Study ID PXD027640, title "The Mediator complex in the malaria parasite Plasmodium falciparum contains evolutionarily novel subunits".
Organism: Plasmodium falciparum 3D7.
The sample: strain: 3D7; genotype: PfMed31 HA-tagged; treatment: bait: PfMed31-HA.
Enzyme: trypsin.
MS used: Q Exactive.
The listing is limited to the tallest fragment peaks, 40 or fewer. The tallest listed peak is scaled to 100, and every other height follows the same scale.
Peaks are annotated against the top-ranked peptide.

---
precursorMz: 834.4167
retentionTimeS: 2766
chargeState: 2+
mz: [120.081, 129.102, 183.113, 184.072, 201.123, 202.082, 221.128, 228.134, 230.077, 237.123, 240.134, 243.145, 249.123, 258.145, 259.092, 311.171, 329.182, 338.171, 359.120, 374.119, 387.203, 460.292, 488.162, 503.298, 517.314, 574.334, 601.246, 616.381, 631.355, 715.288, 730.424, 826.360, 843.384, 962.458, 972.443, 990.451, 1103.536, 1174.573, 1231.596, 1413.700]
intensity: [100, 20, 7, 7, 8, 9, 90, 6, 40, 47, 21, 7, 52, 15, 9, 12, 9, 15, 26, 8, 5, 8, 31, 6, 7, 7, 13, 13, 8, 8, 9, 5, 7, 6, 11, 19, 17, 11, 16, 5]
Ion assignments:
  120.081 F immonium
  221.128 internal-TF-CO
  249.123 internal-TF
  237.123 y2
  230.077 b2
  488.162 b4
  359.120 b3
  240.134 internal-GVT-H2O
  990.451 b8
  1103.536 b9
  1231.596 b11
  338.171 y3
  258.145 internal-GVT
  601.246 b5
  1174.573 b10
  972.443 b8-H2O
  202.082 a2
  329.182 internal-AGVT
  259.092 internal-EE
  460.292 internal-KFLA
  715.288 b6
  374.119 internal-DEE
  201.123 internal-VT
  243.145 internal-NK
  843.384 b7
  183.113 internal-VT-H2O
  503.298 internal-LNKF
  962.458 a8
  228.134 internal-LN
  826.360 b7-NH3
  1413.700 b13-H2O
ID: NDEELNKFLAGVTFA, probability 0.99
Modified residues: none
Precursor mass error: -0.8 ppm
Share of listed intensity explained: 88%
Bonds covered: 12 of 14
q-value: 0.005
Protein: Histone H2A (P40282)
Taxon: Plasmodium falciparum
Measured neutral mass: 1666.819 Da